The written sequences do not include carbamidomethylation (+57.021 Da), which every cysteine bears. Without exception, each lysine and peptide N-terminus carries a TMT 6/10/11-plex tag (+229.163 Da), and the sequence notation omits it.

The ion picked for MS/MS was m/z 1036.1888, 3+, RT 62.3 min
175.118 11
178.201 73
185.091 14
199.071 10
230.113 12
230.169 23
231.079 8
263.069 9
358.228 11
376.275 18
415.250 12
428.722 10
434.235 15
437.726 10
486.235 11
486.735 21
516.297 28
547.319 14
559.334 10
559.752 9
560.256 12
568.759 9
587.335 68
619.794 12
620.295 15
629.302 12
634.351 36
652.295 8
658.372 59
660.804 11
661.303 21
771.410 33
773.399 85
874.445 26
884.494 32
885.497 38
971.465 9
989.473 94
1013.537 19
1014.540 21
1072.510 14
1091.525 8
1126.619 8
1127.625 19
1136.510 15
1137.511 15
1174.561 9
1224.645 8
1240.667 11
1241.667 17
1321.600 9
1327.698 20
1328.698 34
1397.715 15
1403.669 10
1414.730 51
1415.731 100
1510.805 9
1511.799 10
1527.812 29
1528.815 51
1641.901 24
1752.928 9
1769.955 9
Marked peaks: y1 175.118 | internal-TQ 230.113 | cleaved tag 230.169 | internal-DM(+15.99) 263.069 | b2 358.228 | b3 415.250 | y4 434.235 | b4 516.297 | y5 547.319 | b5 587.335 | y6 634.351 | b6 658.372 | y7 771.410 | b7 773.399 | b8 874.445 | y8 884.494 | b9-H2O 971.465 | b9 989.473 | y9 1013.537 | y9 13C 1014.540 | b10-CH4SO 1072.510 | y10 1126.619 | b10 1136.510 | b10 13C 1137.511 | y11 1240.667 | y12 1327.698 | y13 1414.730 | y14 1527.812 | y14 13C 1528.815
Potential peptides: {"GAGTAADTDM(+15.99)TTQLISSNLELHSLTTGR": "99%"}
Mods: oxidation on M10; Mass error: -0.2 ppm; Bonds covered: 21 of 27; Taxon: Mus musculus; Neutral mass: 3105.545 Da; Cleavage: one end was not made by the enzyme; Residues the ladder does not order: G1-A2, T11-L14, T25-G27

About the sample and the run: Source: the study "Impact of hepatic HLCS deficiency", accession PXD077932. The sample was prepared from Mus musculus. Cleaved with trypsin. Mass spectrometer Orbitrap Fusion Lumos, fragmentation HCD.